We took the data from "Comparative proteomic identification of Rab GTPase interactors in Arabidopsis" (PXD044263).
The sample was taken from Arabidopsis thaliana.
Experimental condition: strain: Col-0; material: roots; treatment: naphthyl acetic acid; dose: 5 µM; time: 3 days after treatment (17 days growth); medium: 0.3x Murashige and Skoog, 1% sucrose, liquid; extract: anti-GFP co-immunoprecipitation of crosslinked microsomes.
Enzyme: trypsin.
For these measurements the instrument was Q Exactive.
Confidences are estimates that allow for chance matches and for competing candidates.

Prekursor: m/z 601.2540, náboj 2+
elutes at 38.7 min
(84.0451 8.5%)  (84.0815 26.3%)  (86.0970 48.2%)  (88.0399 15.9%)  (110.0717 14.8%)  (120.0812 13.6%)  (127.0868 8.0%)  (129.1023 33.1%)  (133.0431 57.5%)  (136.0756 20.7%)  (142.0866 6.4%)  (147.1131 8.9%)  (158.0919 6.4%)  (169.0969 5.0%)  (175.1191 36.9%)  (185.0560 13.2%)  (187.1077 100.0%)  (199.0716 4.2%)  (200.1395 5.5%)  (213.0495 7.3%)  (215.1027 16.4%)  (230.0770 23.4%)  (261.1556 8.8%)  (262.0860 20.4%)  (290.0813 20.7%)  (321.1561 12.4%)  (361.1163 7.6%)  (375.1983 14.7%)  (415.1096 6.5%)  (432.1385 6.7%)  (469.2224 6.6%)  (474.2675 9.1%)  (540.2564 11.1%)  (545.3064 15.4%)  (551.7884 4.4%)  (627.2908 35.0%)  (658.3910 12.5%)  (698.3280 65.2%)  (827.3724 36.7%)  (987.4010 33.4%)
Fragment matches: y1 +R at 175.1191, y3 +MY at 469.2224, y4 +A at 540.2564, y5 +S at 627.2908, y6 +A at 698.3280, y7 +E at 827.3724, y8 +C(cam) at 987.4010, b2 +DV at 215.1027, y1-NH3 at 158.0919, y2-NH3 at 321.1561, a1 at 88.0399, a2 at 187.1077, internal C(cam)E-CO at 262.0860, internal C(cam)E at 290.0813, internal C(cam)EA at 361.1163, imm E-H2O at 84.0451, imm C(cam) at 133.0431, imm Y at 136.0756
Peptide candidates:
#1 DVC(cam)EASAMYR - firm
PTMs: carbamidomethylation on C3
Elemental formula: C48H76N14O18S2
Precursor mass error: +2.6 ppm
Intensity explained: 63%
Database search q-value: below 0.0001
Residues the ladder does not order: D1-V2, M8-Y9